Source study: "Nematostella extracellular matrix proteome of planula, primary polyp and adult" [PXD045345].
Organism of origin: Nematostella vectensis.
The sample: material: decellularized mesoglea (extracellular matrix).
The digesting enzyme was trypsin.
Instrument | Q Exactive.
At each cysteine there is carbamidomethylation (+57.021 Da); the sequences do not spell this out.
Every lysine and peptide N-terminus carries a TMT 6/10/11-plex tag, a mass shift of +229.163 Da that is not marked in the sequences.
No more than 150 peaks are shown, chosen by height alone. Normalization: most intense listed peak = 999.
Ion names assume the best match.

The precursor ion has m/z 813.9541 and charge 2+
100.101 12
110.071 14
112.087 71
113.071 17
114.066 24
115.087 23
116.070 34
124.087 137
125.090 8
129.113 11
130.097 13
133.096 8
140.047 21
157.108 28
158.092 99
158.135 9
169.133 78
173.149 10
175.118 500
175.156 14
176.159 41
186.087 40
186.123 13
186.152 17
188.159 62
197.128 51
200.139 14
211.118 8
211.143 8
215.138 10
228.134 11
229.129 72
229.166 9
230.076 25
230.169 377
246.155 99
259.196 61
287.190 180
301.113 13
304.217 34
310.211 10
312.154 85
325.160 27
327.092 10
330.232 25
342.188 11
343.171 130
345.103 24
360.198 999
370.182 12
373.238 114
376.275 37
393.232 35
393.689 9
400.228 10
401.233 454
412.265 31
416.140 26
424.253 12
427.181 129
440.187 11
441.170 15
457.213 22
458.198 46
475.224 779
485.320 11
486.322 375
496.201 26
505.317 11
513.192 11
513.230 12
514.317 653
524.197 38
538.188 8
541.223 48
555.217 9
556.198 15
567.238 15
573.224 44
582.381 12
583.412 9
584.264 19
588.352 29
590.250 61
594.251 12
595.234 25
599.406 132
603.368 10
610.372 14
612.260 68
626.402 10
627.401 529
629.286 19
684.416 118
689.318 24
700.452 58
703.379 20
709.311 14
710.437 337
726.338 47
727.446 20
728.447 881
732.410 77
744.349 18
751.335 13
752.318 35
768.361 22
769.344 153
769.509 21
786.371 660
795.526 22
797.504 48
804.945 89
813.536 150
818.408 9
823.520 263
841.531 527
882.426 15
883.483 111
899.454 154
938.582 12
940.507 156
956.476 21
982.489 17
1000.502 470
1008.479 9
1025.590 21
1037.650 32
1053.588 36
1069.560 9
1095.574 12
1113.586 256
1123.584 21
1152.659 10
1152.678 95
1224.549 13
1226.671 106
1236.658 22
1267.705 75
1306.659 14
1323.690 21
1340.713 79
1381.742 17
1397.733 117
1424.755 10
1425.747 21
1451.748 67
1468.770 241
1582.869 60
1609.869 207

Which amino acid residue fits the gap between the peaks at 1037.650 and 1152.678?
Here the gap is 115.028, a match for aspartate (D) with its residue mass of 115.027.

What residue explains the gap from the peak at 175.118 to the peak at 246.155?
The peaks are 71.037 apart, matching alanine (A) with residue mass 71.037.

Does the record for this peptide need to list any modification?
No, none.

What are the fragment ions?
y3 (360.198), b5 (728.447), y4 (475.224), y7 (786.371), b3 (514.317), b4 (627.401), b6 (841.531), y1 (175.118), y9 (1000.502), b2 (401.233), tag ion (230.169), a3 (486.322), b5-H2O (710.437), b6-H2O (823.520), y10 (1113.586), b1 (287.190), y8 (899.454), y7-NH3 (769.344), a6 (813.536), a4 (599.406), y3-NH3 (343.171), PVDD internal (427.181), a2 (373.238), y11 (1226.671), y1-NH3 (158.092), y2 (246.155), b9 (1152.678), prec-H2O(2+) (804.945), PVD internal (312.154), y12 (1340.713), PV-CO internal (169.133), b10 (1267.705), y2-NH3 (229.129), imm. R-NH3 (112.087), PVDDNA internal (612.260), y5 (590.250), a1 (259.196), a5 (700.452), PV internal (197.128), PVDDN internal (541.223), y4-NH3 (458.198), y5-NH3 (573.224), NA internal (186.087), b8 (1037.650), y1-H2O (157.108), DDNA internal (416.140), DN internal (230.076), y6 (689.318), DDN internal (345.103), y7-H2O (768.361), y4-H2O (457.213), y12-NH3 (1323.690), b11 (1381.742), y9-H2O (982.489), y8-NH3 (882.426), b4-NH3 (610.372), NL-CO internal (200.139), DNA internal (301.113), y10-H2O (1095.574), b7 (938.582), NL internal (228.134), imm. R (129.113), y3-H2O (342.188), IT internal (215.138), IPV internal (310.211), y7(2+) (393.689), IP internal (211.143)

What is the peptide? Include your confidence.
GNLITIPVDDNAR
ID confidence: 99%

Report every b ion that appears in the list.
b1, b2, b3, b4, b5, b6, b7, b8, b9, b10 and b11.

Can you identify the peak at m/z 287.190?
The ion observed at m/z 287.190 is b1. It represents the first residue (G), charge 1+.